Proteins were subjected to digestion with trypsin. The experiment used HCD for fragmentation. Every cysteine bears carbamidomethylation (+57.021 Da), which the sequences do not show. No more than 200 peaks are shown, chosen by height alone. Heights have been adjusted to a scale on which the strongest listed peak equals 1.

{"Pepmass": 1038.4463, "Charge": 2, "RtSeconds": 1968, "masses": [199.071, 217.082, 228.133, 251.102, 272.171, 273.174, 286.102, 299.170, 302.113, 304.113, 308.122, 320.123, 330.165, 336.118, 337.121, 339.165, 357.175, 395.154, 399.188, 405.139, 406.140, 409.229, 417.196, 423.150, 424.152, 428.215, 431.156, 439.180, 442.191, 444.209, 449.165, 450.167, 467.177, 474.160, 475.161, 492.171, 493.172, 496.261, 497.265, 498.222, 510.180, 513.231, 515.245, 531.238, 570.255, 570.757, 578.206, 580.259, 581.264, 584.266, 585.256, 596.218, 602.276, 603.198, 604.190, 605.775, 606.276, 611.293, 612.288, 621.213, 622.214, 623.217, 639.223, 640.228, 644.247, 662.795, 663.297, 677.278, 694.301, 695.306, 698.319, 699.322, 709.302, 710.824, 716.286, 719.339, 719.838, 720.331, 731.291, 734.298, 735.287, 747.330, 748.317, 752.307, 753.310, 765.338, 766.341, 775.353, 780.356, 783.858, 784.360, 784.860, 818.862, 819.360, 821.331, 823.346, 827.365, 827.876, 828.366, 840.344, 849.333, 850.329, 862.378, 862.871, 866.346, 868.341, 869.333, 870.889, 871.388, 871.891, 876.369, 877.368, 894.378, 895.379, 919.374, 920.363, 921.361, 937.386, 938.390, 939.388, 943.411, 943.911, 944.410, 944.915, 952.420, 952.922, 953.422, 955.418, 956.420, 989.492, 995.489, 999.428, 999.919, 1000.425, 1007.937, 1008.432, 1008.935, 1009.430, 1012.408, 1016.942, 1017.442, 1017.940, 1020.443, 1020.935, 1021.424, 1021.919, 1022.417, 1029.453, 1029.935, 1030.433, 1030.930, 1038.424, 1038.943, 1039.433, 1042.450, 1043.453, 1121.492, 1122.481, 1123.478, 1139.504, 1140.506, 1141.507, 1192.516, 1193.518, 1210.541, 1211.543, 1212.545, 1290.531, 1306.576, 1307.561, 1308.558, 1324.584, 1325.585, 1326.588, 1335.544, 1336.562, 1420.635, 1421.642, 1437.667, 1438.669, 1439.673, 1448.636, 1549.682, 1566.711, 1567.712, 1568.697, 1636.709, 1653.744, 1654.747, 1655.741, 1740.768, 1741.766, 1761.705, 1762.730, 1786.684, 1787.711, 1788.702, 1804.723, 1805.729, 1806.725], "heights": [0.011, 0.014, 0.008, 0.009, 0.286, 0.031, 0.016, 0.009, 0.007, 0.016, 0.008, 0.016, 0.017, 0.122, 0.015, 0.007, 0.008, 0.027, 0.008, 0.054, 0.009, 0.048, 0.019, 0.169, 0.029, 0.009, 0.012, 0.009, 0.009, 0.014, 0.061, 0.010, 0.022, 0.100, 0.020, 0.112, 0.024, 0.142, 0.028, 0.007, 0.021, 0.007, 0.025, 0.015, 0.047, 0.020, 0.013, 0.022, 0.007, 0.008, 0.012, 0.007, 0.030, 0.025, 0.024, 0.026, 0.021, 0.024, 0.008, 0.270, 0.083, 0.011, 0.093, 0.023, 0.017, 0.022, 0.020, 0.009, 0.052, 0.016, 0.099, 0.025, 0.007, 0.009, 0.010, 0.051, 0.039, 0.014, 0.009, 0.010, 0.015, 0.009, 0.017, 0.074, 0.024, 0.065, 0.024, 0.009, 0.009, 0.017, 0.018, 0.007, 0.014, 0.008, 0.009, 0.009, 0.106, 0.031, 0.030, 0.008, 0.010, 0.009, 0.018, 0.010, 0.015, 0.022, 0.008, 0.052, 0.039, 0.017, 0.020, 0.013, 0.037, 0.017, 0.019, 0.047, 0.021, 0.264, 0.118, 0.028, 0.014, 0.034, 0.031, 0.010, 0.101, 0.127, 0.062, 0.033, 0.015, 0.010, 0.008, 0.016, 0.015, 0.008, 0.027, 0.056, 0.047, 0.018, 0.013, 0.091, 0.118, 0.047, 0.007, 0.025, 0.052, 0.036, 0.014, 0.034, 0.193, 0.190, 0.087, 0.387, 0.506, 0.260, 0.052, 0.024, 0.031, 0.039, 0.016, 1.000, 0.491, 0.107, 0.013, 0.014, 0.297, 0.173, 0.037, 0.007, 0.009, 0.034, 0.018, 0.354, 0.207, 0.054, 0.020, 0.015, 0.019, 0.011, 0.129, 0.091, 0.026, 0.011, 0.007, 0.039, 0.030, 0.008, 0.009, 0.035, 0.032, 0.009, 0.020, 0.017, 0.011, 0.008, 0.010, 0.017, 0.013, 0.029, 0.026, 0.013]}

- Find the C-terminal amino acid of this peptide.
  Arginine [R].

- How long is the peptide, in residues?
  It has 18 residues.

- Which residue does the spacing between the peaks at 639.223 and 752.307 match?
  The gap is 113.084, which matches leucine or isoleucine (L/I), residue mass 113.084.

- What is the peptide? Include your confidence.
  {"(carb)-EYSSELNAPSQESDSHPR": 0.99}

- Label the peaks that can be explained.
  1139.504 = y10, 1140.506 = y10+i, 1324.584 = y12, 1210.541 = y11, 272.171 = y2, 621.213 = b5-H2O, 937.386 = b8, 1325.585 = y12+i, 1029.935 = p-NH3(2+), 1030.433 = p-NH3(2+)+i, 1211.543 = y11+i, 423.150 = b3, 496.261 = y4, 1437.667 = y13, 952.922 = y17(2+)+i, 336.118 = b2, 938.390 = b8+i, 492.171 = b4-H2O, 1141.507 = y10+2i, 827.365 = y7, 952.420 = y17(2+), 698.319 = y6, 639.223 = b5, 1438.669 = y13+i, 1030.930 = p-NH3(2+)+2i, 622.214 = b5-H2O+i, 752.307 = b6, 953.422 = y17(2+)+2i, 1326.588 = y12+2i, 405.139 = b3-H2O, 870.889 = y16(2+), 1042.450 = y9, 719.339 = y13(2+), 409.229 = y3, 570.255 = y10(2+), 920.363 = b8-NH3, 1122.481 = y10-NH3, 871.388 = y16(2+)+i, 719.838 = y13(2+)+i, 1566.711 = y14, 1212.545 = y11+2i, 1653.744 = y15, 1307.561 = y12-NH3, 943.911 = y17-NH3(2+), 955.418 = y8, 1654.747 = y15+i, 273.174 = y2+i, 944.410 = y17-NH3(2+)+i, 828.366 = y7+i, 1567.712 = y14+i, 1804.723 = b16, 424.152 = b3+i, 939.388 = b8+2i, 497.265 = y4+i, 395.154 = a3, 605.775 = y11(2+), 1439.673 = y13+2i, 1805.729 = b16+i, 699.322 = y6+i, 493.172 = b4-H2O+i, 611.293 = y5, 753.310 = b6+i, 1043.453 = y9+i, 640.228 = b5+i, 467.177 = internal-YSSE, 662.795 = y12(2+), 510.180 = b4, 606.276 = y11(2+)+i, 921.361 = b8-NH3+i, 1740.768 = y16, 663.297 = y12(2+)+i, 570.757 = y10(2+)+i, 417.196 = internal-SSEL, 919.374 = b8-H2O, 1420.635 = y13-NH3, 1308.558 = y12-NH3+i, 862.378 = y16-NH3(2+), 784.360 = y14(2+)+i, 644.247 = internal-PSQESD, 871.891 = y16(2+)+2i, 1741.766 = y16+i, 783.858 = y14(2+), 330.165 = internal-SEL, 304.113 = internal-SSE, 286.102 = internal-SSE-H2O, 1123.478 = y10-NH3+i, 337.121 = b2+i, 956.420 = y8+i, 866.346 = b7, 1193.518 = y11-NH3, 444.209 = internal-SELN, 943.411 = y17-H2O(2+), 818.862 = y15-NH3(2+), 217.082 = internal-SE, 1806.725 = b16+2i, 1421.642 = y13-NH3+i, 623.217 = b5-H2O+2i, 199.071 = internal-SE-H2O, 944.915 = y17-NH3(2+)+2i, 734.298 = b6-H2O, 710.824 = y13-NH3(2+), 428.215 = internal-ELNA, 299.170 = internal-LNA, 1636.709 = y15-NH3, 1655.741 = y15+2i, 251.102 = internal-YS, 442.191 = internal-PSQE, 406.140 = b3-H2O+i, 1306.576 = y12-H2O, 819.360 = y15-NH3(2+)+i, 308.122 = a2, 228.133 = internal-LN, 357.175 = internal-ELN, 1549.682 = y14-NH3, 784.860 = y14(2+)+2i, 339.165 = internal-ELN-H2O

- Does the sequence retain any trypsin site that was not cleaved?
  None present.